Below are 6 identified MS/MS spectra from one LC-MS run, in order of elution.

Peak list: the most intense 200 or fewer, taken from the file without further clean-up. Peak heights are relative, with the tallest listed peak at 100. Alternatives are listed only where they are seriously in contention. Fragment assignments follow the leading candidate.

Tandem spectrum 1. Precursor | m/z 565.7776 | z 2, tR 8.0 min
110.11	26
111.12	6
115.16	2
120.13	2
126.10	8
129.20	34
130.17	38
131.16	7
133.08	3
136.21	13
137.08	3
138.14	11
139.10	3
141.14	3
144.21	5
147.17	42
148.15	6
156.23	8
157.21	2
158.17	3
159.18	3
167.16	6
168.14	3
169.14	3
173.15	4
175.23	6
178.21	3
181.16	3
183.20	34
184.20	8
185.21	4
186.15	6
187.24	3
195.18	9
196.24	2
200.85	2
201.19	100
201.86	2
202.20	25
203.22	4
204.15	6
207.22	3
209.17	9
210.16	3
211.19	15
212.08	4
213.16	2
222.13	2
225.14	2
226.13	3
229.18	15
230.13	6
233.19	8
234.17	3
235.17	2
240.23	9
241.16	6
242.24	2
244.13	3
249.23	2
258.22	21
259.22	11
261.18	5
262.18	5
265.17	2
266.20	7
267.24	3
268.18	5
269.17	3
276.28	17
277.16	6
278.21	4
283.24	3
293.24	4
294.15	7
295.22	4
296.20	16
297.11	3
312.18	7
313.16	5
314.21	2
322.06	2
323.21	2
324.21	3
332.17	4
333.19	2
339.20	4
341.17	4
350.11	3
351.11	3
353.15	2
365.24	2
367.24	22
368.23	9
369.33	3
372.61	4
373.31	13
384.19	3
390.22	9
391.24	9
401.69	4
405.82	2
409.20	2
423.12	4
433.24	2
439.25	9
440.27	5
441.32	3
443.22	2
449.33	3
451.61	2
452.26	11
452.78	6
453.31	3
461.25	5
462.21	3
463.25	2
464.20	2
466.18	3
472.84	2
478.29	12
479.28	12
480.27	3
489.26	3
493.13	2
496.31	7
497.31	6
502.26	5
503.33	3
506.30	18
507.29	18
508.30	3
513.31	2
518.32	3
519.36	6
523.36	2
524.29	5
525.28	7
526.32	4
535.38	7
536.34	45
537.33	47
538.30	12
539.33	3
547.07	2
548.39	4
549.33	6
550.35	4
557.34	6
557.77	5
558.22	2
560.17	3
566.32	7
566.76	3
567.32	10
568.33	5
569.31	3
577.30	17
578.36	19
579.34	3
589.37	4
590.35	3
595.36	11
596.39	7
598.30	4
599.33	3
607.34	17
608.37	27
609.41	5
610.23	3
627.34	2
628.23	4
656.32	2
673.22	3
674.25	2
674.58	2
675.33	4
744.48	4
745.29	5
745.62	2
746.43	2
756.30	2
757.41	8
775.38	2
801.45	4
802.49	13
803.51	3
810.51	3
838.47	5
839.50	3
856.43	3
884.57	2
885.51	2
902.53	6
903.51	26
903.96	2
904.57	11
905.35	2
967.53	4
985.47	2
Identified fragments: 201.19 a2, 536.34 y4, 147.17 y1, 130.17 y1-NH3, 129.20 y1-H2O, 110.11 imm H, 258.22 y2-H2O, 506.30 b5-H2O, 276.28 y2, 607.34 y5, 577.30 b6-H2O, 229.18 b2, 211.19 b2-H2O, 136.21 imm Y, 595.36 b6, 439.25 y3, 312.18 b3-H2O, 902.53 y8, 524.29 b5, 801.45 y7, 589.37 y5-H2O
Interpretation: EVTGHAPYEK - 0.99
Theoretical neutral mass: 1129.5404 Da
Precursor error: +0.2 ppm
Source protein: 60S ribosomal protein L36 (551870, A0A7M7GUZ2)

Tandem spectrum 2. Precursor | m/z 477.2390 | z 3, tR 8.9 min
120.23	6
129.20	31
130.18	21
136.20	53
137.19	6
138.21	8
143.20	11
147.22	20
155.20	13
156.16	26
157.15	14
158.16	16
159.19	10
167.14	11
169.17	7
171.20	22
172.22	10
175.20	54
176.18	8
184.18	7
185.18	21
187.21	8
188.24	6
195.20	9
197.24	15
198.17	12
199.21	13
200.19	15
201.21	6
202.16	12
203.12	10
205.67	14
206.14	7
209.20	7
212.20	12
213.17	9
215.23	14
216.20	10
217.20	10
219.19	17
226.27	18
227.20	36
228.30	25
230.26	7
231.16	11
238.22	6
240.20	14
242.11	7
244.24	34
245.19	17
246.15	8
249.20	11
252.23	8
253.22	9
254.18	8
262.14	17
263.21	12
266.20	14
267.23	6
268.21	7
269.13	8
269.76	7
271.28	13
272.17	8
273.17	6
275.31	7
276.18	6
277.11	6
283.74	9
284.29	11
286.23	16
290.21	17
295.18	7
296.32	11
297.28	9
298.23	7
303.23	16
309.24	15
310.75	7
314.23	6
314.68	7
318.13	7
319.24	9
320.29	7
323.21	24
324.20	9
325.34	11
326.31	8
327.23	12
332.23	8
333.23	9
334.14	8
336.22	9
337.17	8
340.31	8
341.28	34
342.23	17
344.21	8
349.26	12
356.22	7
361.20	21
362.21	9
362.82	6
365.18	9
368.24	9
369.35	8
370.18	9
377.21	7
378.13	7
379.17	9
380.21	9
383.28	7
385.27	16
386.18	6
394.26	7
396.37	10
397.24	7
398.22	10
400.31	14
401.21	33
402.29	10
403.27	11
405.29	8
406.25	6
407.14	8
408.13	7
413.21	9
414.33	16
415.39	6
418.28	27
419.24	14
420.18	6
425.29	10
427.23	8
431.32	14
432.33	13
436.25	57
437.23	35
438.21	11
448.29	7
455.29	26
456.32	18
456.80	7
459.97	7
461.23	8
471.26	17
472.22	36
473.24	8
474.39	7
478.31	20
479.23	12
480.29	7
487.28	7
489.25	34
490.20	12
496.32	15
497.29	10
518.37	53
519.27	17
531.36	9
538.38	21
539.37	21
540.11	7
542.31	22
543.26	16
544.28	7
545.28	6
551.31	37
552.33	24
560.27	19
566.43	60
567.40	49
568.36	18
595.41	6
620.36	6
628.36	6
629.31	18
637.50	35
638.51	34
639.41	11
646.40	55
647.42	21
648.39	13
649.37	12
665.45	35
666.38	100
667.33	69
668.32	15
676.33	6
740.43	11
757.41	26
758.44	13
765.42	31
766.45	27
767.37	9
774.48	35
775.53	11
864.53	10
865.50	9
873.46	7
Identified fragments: 666.38 y6, 566.43 b5, 436.25 y4, 175.20 y1, 551.31 y5, 227.20 b2-NH3, 665.45 b6, 244.24 b2, 341.28 b3, 765.42 y7, 323.21 b3-H2O, 262.14 y2, 349.26 y3, 864.53 y8, 628.36 b12++
Interpretation: SRPPQVVDDSSSR - 0.99
Theoretical neutral mass: 1428.6957 Da
Precursor error: -0.4 ppm
Source protein: FAS-associated factor 2 (LOC412414, A0A7M7GTX4)

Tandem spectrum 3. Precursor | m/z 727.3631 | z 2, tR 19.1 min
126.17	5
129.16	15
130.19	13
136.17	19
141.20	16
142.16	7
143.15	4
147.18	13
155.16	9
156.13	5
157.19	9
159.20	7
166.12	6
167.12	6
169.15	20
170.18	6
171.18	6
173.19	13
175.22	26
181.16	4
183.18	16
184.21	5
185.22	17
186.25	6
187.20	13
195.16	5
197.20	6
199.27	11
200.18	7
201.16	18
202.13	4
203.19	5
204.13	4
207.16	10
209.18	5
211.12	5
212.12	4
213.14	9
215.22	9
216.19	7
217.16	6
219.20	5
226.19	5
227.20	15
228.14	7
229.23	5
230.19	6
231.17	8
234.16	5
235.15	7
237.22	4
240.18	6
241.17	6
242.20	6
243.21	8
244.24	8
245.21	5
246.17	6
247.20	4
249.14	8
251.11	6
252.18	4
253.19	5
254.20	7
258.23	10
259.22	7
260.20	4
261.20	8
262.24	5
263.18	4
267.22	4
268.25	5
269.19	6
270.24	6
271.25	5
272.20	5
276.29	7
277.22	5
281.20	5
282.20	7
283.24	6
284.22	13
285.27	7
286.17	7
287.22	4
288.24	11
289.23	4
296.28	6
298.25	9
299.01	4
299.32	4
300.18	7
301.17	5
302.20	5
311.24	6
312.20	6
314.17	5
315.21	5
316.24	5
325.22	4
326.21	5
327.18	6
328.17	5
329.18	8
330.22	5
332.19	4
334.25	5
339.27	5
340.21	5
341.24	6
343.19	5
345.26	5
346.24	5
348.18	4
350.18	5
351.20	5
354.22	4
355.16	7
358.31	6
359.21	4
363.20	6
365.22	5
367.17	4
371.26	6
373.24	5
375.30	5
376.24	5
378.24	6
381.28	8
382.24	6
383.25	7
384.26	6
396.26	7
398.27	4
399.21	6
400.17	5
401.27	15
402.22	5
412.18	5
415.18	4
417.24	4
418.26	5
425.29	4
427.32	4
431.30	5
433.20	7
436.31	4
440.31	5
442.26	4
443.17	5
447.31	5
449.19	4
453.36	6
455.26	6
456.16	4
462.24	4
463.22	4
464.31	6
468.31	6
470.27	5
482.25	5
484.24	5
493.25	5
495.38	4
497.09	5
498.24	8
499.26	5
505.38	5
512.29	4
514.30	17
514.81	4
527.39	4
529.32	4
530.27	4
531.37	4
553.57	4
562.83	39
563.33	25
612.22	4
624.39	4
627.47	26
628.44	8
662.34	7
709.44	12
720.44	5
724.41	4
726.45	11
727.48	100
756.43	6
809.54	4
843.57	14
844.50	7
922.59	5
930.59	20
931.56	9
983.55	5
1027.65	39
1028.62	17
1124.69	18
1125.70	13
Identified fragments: 1027.65 y9, 562.83 y10++, 175.22 y1, 627.47 y5, 930.59 y8, 201.16 b2, 1124.69 y10, 1028.62 y9 13C, 514.30 y9++, 183.18 b2-H2O, 401.27 y3, 843.57 y7, 1125.70 y10 13C, 173.19 a2, 288.24 y2, 157.19 y1-H2O, 931.56 y8 13C, 628.44 y5 13C, 844.50 y7 13C, 312.20 b3-H2O, 756.43 y6, 402.22 y3 13C, 330.22 b3, 302.20 a3, 427.32 b4
Interpretation: EAEPPSSEPEIIR - 0.99
Theoretical neutral mass: 1452.7096 Da
Precursor error: +1.4 ppm
Source protein: Microtubule-actin cross-linking factor 1 isoform X1 (LOC408779, A0A7M7MKD6)

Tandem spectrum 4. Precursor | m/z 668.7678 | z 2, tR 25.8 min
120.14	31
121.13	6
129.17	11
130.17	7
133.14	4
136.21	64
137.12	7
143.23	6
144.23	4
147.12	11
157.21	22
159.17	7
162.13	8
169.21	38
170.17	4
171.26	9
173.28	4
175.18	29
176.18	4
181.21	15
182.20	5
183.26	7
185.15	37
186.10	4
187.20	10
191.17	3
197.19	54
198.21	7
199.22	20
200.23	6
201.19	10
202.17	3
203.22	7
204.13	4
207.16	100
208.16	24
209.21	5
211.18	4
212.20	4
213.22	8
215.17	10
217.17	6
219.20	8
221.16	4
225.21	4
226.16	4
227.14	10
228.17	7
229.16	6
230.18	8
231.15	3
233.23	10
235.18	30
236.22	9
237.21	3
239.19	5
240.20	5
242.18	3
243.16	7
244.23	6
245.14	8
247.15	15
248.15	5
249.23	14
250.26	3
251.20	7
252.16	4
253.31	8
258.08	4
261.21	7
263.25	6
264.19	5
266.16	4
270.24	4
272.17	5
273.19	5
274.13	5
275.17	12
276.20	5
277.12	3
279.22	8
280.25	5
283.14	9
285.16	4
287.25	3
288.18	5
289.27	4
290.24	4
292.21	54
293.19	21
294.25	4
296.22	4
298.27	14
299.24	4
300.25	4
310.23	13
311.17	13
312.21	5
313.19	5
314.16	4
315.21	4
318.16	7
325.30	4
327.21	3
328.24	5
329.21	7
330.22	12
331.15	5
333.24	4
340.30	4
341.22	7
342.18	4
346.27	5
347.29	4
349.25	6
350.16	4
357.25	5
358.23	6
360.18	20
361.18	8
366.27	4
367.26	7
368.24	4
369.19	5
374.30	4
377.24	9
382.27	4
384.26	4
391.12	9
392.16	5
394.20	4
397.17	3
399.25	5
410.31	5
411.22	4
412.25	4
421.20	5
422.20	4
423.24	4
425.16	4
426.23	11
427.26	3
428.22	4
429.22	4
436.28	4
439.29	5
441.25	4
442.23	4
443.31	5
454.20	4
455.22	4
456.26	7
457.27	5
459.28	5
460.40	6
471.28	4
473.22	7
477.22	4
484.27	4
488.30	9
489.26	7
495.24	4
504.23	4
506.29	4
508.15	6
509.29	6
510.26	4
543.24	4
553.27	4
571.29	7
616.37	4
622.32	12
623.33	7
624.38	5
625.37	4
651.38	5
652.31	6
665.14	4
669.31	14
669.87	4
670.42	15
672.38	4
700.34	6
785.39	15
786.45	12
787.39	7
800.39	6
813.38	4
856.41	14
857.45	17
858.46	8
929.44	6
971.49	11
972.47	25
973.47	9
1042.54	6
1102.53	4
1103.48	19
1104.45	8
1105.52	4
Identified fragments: 207.16 a2, 136.21 imm Y, 120.14 imm F, 235.18 b2, 175.18 y1, 157.21 y1-H2O, 785.39 y6, 856.41 y7, 622.32 y5, 971.49 y8, 217.17 b2-H2O, 421.20 y3, 290.24 y2, 366.27 b3
Interpretation: SFMDAYNSMDR - 0.99
Theoretical neutral mass: 1335.5224 Da
Precursor error: -1.0 ppm
Source protein: Hrp65 protein isoform X1 (726178, A0A7M7M5V9)

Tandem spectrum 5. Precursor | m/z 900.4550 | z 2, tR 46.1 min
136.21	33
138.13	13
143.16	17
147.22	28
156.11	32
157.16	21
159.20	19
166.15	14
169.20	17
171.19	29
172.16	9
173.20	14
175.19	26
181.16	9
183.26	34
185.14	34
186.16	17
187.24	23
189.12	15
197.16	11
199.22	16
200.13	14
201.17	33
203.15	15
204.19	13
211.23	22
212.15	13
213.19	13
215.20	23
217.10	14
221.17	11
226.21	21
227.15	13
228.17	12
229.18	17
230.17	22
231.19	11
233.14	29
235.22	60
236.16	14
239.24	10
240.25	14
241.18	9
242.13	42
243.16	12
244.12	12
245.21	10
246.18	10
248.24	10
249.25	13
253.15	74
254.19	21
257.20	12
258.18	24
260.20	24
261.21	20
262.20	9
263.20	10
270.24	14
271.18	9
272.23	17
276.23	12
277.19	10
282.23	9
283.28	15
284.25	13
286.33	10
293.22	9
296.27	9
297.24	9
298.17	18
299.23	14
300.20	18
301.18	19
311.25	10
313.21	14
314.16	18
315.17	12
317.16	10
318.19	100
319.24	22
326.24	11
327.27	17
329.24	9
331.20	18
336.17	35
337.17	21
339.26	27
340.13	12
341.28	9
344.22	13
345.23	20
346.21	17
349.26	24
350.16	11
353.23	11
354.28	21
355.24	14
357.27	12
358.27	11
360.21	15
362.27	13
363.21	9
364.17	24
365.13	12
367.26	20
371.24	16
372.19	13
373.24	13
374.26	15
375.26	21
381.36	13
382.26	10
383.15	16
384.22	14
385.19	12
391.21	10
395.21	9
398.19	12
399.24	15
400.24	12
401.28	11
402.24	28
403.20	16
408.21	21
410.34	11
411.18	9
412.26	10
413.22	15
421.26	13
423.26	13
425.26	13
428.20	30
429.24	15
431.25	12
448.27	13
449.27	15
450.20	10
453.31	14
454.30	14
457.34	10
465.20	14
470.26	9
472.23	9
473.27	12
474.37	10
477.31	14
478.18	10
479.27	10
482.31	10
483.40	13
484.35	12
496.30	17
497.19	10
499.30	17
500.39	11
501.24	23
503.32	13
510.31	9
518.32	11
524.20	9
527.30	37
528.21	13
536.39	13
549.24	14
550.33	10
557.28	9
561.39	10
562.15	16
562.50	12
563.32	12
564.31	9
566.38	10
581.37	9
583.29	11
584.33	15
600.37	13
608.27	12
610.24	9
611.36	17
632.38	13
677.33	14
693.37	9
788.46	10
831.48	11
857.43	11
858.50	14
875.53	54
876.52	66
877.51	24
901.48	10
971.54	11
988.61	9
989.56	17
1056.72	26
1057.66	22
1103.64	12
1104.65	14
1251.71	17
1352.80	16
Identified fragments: 318.19 b3-H2O, 875.53 y8, 336.17 b3, 171.19 b2-H2O, 147.22 y1, 349.26 y3, 1352.80 b12, 189.12 b2, 449.27 b4, 677.33 y6, 421.26 a4, 448.27 y4, 431.25 b4-H2O or y4-NH3, 1103.64 y10, 562.50 y5, 248.24 y2, 988.61 y9
Interpretation: TSFITFDIPTDNVTTK - 0.90
Theoretical neutral mass: 1798.8989 Da
Precursor error: -1.9 ppm
Source protein: Lysosome-associated membrane glycoprotein 5 (LOC409495, A0A7M7R9E0)

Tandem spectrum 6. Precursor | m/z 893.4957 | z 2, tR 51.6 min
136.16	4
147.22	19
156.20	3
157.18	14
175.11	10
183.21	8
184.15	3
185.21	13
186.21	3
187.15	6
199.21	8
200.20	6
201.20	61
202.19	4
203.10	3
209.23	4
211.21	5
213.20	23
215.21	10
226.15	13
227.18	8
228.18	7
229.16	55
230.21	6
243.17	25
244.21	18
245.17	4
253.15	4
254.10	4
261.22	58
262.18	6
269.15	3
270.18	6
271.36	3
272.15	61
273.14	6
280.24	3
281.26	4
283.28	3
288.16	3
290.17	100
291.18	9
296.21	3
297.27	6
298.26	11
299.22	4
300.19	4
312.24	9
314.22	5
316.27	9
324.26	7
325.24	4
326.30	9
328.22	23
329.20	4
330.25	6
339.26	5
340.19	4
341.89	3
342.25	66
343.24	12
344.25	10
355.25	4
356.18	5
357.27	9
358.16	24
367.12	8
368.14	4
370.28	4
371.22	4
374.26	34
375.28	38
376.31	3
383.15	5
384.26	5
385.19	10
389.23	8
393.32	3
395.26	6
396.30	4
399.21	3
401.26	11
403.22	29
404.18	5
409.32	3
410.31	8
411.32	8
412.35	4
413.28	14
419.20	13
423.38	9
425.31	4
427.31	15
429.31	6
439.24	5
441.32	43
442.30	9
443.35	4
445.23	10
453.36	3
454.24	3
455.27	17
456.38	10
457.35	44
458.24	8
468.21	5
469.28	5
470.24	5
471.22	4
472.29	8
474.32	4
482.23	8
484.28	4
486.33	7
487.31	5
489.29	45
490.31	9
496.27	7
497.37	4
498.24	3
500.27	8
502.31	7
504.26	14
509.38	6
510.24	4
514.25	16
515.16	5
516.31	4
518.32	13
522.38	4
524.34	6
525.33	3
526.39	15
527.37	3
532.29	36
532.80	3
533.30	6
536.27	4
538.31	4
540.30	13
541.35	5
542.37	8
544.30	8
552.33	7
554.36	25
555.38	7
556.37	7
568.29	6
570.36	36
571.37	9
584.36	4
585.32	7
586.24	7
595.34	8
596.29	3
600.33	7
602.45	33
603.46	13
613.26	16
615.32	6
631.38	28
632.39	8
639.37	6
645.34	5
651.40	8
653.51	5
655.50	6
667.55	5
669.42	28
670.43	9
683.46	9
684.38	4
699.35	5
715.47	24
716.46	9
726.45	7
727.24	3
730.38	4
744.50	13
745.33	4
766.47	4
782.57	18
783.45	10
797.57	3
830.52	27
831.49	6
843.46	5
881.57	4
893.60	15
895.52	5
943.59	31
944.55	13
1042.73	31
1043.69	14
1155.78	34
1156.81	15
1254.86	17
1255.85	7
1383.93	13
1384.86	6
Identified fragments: 290.17 b3, 272.15 b3-H2O, 261.22 y2, 489.29 y4, 375.28 a4, 532.29 b5, 374.26 y3, 1155.78 y10, 602.45 y5, 1042.73 y9, 943.59 y8, 403.22 b4, 631.38 b6, 830.52 y7, 243.17 y2-H2O, 715.47 y6, 147.22 y1, 1254.86 y11, 514.25 b5-H2O, 613.26 b6-H2O, 1156.81 y10 13C, 157.18 b2-H2O, 1043.69 y9 13C, 504.26 a5, 744.50 b7, 944.55 y8 13C, 603.46 y5 13C, 1383.93 y12, 385.19 b4-H2O, 175.11 b2, 357.27 y3-NH3, 490.31 y4 13C, 632.39 b6 13C, 1255.85 y11 13C, 726.45 b7-H2O, 831.49 y7 13C, 404.18 b4 13C, 843.46 b8, 515.16 b5-H2O 13C, 745.33 b7 13C, 584.36 y5-H2O
Interpretation: SSDIEVLVLDILDINK - 0.99
Theoretical neutral mass: 1784.9771 Da
Precursor error: -0.2 ppm
Source protein: Dehydrogenase/reductase SDR family member 7 (411863, A0A7M7R794)

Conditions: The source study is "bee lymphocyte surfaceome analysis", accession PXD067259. organism=Apis mellifera. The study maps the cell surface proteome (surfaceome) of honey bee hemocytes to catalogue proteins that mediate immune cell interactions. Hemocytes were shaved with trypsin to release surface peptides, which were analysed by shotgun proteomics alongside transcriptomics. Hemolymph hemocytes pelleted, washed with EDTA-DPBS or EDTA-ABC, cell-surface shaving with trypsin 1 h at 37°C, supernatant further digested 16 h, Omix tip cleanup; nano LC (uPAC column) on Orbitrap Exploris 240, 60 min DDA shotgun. Sample details: material: hemocytes; extract: cell-surface tryptic shaving peptides. The digest was prepared with trypsin. Setup: Orbitrap Exploris 240, HCD. Fragment masses are of low resolution, good to about 0.5 m/z.